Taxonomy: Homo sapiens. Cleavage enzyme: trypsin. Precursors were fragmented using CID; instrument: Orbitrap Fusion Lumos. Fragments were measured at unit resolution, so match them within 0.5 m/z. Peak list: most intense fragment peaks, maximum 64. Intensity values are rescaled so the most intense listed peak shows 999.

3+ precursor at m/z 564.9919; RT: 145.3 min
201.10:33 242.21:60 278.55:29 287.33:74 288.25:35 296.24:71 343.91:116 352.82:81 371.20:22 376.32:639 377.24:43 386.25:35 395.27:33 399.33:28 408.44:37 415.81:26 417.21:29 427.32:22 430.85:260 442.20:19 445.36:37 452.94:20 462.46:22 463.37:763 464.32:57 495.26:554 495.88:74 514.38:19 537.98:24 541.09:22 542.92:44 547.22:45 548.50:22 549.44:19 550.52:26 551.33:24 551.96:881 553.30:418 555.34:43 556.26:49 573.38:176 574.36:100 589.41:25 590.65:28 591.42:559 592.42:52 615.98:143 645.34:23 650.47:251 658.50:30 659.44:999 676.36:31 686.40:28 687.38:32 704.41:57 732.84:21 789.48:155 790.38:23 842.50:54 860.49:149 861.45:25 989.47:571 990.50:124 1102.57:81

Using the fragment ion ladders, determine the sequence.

The precursor, m/z 564.9919 with charge state 3+, has neutral mass 1691.954 Da.

y ladder as read from the C-terminus, with water plus a proton (19.018) as the base:
y1 376.32: +357.30 = K(+229.16)
y2 463.37: +87.05 = S
y3 591.42: +128.05 = Q
y4 704.41: +112.99 = L/I
The gap from the last y ion to the whole peptide (MH+) is 988.55, which corresponds to an unassigned stretch

b ions, from the N-terminus, starting at a proton (1.007):
b ion 589.41: +588.40 = an unassigned stretch
b ion 676.36: +86.95 = S
b ion 789.48: +113.12 = L/I
b ion 860.49: +71.01 = A
b ion 989.47: +128.98 = E
b ion 1102.57: +113.10 = L/I
Step from the last b ion to MH+ less water: 572.38 = an unassigned stretch

From these steps alone: <gap 588.40>SLAELQSK[TMT6plex]. Leu and Ile weigh the same, so both are written L.

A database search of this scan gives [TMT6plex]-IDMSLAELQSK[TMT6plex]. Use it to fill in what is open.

The gap of 588.40 is [TMT6plex]-IDM, calculated 588.314.
Its calculated mass is 1691.953 Da, and the precursor gives 1691.954.

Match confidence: confident
Assigned peaks:
- y3²⁺, 296.24
- y4-H2O²⁺, 343.91
- y4²⁺, 352.82
- y1, 376.32
- y1+i, 377.24
- b5-H2O²⁺, 386.25
- b5²⁺, 395.27
- y5²⁺, 417.21
- b6²⁺, 430.85
- y2-H2O, 445.36
- y6²⁺, 452.94
- y2, 463.37
- y2+i, 464.32
- b7²⁺, 495.26
- b8²⁺, 551.96
- y8²⁺, 553.30
- y3-H2O, 573.38
- b3, 589.41
- y3, 591.42
- y3+i, 592.42
- b9²⁺, 615.98
- b10-H2O²⁺, 650.47
- b10²⁺, 659.44
- b4, 676.36
- y4, 704.41
- b5, 789.48
- b5+i, 790.38
- b6-H2O, 842.50
- b6, 860.49
- b6+i, 861.45
- b7, 989.47
- b7+i, 990.50
- b8, 1102.57